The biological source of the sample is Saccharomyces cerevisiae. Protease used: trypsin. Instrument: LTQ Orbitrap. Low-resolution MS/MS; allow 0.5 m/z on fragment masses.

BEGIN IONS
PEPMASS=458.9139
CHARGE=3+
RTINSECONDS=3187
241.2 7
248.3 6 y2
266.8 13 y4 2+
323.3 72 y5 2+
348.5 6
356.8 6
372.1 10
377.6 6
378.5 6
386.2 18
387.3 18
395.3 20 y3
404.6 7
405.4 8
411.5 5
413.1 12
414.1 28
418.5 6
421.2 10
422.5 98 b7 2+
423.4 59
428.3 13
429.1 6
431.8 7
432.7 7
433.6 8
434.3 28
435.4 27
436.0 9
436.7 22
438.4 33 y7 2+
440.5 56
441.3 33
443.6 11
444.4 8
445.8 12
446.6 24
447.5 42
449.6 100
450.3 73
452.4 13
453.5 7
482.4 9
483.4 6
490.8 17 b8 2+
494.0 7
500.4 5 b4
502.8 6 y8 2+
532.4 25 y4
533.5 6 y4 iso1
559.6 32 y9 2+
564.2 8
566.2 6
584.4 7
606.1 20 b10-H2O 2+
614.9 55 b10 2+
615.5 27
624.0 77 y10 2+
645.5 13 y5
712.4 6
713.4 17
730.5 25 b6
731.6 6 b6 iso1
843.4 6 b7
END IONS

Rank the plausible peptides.
KEIETEIHFTK - very strong, 99%

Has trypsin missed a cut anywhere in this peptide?
1 found, after K1.

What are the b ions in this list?
b4, b6, b7, b8 and b10.

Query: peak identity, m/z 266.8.
m/z 266.8 is labelled y4 2+, which refers to the last 4 residues (HFTK), charge 2+.

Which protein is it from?
Prolyl 3,4-dihydroxylase TPA1 (TPA1, P40032), residues 72 to 82.